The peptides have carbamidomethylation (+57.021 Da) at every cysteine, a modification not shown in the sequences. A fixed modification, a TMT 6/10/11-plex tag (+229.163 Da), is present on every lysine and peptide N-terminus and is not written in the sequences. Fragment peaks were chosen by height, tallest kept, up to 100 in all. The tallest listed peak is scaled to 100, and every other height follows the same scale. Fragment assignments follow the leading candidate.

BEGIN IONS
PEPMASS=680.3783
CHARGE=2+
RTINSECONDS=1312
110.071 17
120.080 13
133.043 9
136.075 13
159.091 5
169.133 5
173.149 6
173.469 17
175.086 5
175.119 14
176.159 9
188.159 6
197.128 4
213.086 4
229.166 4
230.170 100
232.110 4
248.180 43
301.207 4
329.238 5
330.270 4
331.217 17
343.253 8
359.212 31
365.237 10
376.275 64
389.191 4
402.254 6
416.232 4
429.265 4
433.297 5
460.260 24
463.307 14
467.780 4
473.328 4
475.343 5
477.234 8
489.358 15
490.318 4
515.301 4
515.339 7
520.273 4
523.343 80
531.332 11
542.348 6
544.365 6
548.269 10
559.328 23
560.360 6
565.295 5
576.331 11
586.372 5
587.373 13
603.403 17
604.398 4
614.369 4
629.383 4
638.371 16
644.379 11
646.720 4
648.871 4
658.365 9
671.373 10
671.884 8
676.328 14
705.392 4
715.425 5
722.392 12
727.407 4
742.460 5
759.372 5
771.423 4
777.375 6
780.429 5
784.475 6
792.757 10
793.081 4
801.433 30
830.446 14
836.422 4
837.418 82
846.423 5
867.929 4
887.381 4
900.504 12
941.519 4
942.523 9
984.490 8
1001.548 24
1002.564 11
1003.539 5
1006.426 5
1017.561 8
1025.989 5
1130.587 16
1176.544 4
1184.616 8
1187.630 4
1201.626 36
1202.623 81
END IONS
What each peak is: 376.275 = y1 +K | 523.343 = y2 +F | 638.371 = y3 +D | 801.433 = y4 +Y | 900.504 = y5 +V | 1001.548 = y6 +T | 359.212 = b1 +E | 460.260 = b2 +T | 559.328 = b3 +V | 722.392 = b4 +Y | 837.418 = b5 +D | 984.490 = b6 +F | 331.217 = a1 | 531.332 = a3 | 671.373 = precursor-18(2+) | 120.080 = F immonium | 136.075 = Y immonium | 230.170 = intact tag
Leading candidate: ETVYDFK (99%)
Mods: only the fixed ones
Theoretical neutral mass: 1358.7488 Da
Intensity explained: 45%
Protein match: inositol-3-phosphate synthase (CTHT_0052500, G0SDP4)
Residues: 80-86
Taxon: Chaetomium thermophilum
Precursor neutral mass: 1358.742 Da

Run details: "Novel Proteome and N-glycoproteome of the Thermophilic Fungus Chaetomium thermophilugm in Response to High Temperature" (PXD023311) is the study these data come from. The sample comes from Thermochaetoides thermophila. Sample details: strain: CGMCC 3.17990; material: mycelium; medium: CCM medium; time: 3 days growth; temperature: 30, 50 and 55 °C mixed in one TMT set; fraction: 13. Digestion enzyme: trypsin. Acquisition: HCD on Q Exactive Plus.